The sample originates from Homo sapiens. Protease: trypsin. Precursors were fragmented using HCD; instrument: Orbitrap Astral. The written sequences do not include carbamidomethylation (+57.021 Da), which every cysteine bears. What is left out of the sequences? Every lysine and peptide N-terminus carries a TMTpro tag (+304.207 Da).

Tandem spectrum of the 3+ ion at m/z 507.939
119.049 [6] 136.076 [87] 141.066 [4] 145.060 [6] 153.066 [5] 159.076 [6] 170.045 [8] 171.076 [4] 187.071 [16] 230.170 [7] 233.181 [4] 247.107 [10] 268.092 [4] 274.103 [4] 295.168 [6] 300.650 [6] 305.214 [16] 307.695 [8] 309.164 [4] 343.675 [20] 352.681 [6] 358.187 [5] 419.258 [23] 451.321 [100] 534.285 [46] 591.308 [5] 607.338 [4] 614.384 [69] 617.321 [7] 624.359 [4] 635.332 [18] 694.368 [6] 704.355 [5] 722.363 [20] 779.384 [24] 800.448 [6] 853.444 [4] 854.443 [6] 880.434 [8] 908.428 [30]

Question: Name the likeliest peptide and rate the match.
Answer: NDTSGEYK, 99%

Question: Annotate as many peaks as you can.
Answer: y1 +K = 451.32, y2 +Y = 614.38, y2(2+) = 307.70, y4 +GE = 800.45, b1 +N = 419.26, b2 +D = 534.29, b3 +T = 635.33, b4 +S = 722.36, b5 +G = 779.38, b6 +E = 908.43, b3-18 = 617.32, b4-18 = 704.36, a3 = 607.34, a4 = 694.37, a6 = 880.43, int(SG) = 145.06, int(GE-28) = 159.08, int(GE) = 187.07, int(SGE) = 274.10, imm(Y) = 136.08, cleaved tag = 305.21

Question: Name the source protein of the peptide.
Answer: Annexin A6 (ANXA6, P08133), residues 307 to 314.

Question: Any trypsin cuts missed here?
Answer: Zero missed sites.